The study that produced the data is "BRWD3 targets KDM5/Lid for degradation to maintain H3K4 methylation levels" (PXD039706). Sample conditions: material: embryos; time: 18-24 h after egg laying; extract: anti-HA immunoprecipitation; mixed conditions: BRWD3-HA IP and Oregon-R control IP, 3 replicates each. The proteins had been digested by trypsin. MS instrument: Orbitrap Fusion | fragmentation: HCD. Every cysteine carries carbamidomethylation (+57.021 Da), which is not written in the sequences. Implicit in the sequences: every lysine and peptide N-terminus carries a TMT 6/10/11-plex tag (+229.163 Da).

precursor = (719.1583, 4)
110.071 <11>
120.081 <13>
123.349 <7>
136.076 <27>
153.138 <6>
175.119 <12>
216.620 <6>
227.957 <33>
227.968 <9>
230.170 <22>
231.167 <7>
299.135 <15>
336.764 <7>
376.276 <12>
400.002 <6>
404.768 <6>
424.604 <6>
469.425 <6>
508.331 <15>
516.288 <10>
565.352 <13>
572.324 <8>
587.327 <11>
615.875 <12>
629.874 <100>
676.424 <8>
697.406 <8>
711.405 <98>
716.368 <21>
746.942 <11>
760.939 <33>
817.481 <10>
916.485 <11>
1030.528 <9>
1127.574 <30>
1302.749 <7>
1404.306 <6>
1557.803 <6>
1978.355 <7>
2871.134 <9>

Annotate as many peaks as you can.
175.119 y1+ +R, 516.288 y5+, 587.327 y6+ +A, 716.368 y7+ +E, 916.485 y9+ +SI, 1030.528 y10+ +N, 1127.574 y11+ +P, 508.331 b5++, 565.352 b6++ +N, 629.874 b7++ +E, 711.405 b8++ +Y, 760.939 b9++ +V, 817.481 b10++ +L, 299.135 internal-PNS, 136.076 immonium Y, 230.170 tag ion

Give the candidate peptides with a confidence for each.
KIESVNEYVLIPNSIEAAQAAR (prob. 0.99)

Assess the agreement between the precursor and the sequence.
Taking 719.1589 as the calculated m/z, the error equals -0.8 ppm.

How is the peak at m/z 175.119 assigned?
Ion: y1+. m/z: 175.119. Corresponds to the last residue (R), charge 1+.

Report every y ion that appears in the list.
y1, y5, y6, y7, y9, y10 and y11.